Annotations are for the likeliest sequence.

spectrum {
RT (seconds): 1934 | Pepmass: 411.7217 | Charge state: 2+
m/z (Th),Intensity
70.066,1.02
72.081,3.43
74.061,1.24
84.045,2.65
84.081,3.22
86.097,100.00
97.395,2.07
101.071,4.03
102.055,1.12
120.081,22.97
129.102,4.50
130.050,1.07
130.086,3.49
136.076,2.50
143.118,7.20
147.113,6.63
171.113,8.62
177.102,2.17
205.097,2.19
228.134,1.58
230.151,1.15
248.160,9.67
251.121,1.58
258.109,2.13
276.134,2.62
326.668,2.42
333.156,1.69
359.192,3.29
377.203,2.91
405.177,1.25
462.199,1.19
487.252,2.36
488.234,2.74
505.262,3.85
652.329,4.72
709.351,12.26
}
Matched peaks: 147.11 -> y(1) +K | 248.16 -> y(2) +T | 377.20 -> y(3) +E | 505.26 -> y(4) +Q | 652.33 -> y(5) +F | 326.67 -> y(5)^2+ | 709.35 -> y(6) +G | 171.11 -> b(2) +LG | 129.10 -> y(1)-18 | 130.09 -> y(1)-17 | 230.15 -> y(2)-18 | 359.19 -> y(3)-18 | 487.25 -> y(4)-18 | 488.23 -> y(4)-17 | 143.12 -> a(2) | 177.10 -> int. GF-28 | 205.10 -> int. GF | 258.11 -> int. QE | 276.13 -> int. FQ | 333.16 -> int. GFQ | 405.18 -> int. FQE | 462.20 -> int. GFQE | 74.06 -> immonium T | 84.05 -> immonium E-18 | 84.08 -> immonium K-17 | 86.10 -> immonium L/I | 101.07 -> immonium Q | 102.06 -> immonium E | 120.08 -> immonium F
Sequence: LGFQETK (0.99)
Molecular formula: C37H59N9O12
Error: +0.6 ppm
Intensity explained: 94%
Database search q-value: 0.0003

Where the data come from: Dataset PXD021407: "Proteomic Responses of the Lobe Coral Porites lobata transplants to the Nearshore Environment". Sample species: Porites lobata. Experimental condition: material: coral fragment; extract: host S9 post-mitochondrial protein fraction, tryptic digest. The proteins had been digested by trypsin. Data were collected with HCD fragmentation on Q Exactive.